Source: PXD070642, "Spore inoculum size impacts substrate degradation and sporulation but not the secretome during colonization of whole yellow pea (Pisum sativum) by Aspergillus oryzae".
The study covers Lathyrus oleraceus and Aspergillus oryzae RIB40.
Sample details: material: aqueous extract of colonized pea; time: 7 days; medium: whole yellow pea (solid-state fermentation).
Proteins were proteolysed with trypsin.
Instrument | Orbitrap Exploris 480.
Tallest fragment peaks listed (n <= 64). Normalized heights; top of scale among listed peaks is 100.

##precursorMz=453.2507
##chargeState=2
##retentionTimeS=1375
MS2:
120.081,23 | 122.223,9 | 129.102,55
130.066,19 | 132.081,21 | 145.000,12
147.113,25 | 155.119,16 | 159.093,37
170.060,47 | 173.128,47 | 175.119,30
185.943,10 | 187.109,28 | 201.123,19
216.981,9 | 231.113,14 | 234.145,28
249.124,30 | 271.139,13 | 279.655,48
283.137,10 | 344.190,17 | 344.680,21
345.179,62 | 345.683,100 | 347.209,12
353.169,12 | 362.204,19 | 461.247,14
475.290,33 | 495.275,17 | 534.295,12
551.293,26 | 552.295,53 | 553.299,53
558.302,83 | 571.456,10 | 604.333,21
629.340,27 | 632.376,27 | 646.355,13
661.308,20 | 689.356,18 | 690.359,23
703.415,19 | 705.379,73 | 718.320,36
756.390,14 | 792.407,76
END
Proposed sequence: LSTELQSK
Reliability: 99%
PTMs: none | Chemical formula: C38H68N10O15 | Mass error: +0.3 ppm | Backbone bonds with an ion: 7 of 7 | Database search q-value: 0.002 | Organism: Aspergillus oryzae
Annotation:
147.113  y1
234.145  y2
362.204  y3
475.290  y4
604.333  y5
705.379  y6
792.407  y7
201.123  b2
129.102  y1-H2O
344.190  y3-H2O
345.179  y3-NH3
344.680  y6-NH3^2
173.128  a2